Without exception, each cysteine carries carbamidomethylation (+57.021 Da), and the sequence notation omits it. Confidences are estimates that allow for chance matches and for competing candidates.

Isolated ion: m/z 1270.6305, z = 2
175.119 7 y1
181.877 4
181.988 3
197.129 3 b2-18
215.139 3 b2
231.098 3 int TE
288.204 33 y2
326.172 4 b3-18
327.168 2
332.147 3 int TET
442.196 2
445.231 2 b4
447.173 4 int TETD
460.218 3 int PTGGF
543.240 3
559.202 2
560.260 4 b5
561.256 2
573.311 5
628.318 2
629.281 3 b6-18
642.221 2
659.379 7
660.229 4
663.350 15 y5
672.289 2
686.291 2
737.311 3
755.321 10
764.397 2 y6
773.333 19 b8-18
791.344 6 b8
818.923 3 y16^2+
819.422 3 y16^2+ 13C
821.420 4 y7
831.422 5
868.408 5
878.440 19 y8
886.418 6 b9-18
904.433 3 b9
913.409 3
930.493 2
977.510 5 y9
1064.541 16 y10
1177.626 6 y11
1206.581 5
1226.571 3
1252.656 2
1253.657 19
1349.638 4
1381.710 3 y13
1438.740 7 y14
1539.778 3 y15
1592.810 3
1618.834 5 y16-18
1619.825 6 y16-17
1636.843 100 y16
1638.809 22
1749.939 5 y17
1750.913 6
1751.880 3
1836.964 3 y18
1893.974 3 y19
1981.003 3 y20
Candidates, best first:
#1 ITETDSGSIPTGGFISVGGTPYDLR [firm, 99%]
PTMs: none
Error: +0.9 ppm
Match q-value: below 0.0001
Measured neutral mass: 2539.246 Da
Order not shown by the fragments: I1-T2, E3-T4, G13-F14, P21-D23

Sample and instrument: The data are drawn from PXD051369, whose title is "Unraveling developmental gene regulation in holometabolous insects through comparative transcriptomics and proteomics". The analysed material came from Bombyx mori. Sample conditions: material: whole animal; time: pupa, day 3 post-pupation; stage: pupa. Digest: trypsin. Instrument and fragmentation method: Orbitrap Exploris 480, HCD.